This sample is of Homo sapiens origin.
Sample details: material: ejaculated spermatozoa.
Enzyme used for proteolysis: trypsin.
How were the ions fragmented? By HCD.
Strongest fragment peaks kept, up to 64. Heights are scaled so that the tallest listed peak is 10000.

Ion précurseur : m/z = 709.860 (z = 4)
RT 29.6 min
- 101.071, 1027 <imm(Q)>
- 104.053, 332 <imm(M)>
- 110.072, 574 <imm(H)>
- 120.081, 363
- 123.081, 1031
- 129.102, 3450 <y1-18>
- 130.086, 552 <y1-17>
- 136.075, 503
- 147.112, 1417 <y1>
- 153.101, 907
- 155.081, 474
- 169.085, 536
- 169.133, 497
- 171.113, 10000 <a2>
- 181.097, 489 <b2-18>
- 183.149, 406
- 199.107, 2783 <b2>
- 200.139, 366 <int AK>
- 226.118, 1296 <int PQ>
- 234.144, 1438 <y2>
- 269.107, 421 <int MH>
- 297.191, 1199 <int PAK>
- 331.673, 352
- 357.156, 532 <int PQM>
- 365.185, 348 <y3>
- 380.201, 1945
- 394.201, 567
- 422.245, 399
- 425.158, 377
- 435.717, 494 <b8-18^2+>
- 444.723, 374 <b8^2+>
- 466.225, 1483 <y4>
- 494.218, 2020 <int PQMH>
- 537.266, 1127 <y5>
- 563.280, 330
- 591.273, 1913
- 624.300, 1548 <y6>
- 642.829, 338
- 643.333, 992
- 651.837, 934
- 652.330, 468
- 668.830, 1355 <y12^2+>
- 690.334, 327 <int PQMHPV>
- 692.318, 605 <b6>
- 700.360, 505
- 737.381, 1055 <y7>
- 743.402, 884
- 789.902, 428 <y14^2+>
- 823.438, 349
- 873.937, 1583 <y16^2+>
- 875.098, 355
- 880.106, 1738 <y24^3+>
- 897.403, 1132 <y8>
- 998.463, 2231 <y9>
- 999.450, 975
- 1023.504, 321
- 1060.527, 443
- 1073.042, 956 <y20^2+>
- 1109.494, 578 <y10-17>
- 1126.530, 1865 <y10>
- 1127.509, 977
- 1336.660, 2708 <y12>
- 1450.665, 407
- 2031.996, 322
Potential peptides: {"TPPQMHPVTTPAKNPLQTC[+57.0215]LSATMSK": "99%"}
PTMs: carbamidomethylation on C19
Calculated mass: 2835.4081 Da
Bonds covered: 16 of 25
Measured neutral mass: 2835.411 Da
Residues the ladder does not order: T1-P2, P3-H6, P7-V8, P11-A12, K13-N14, P15-L16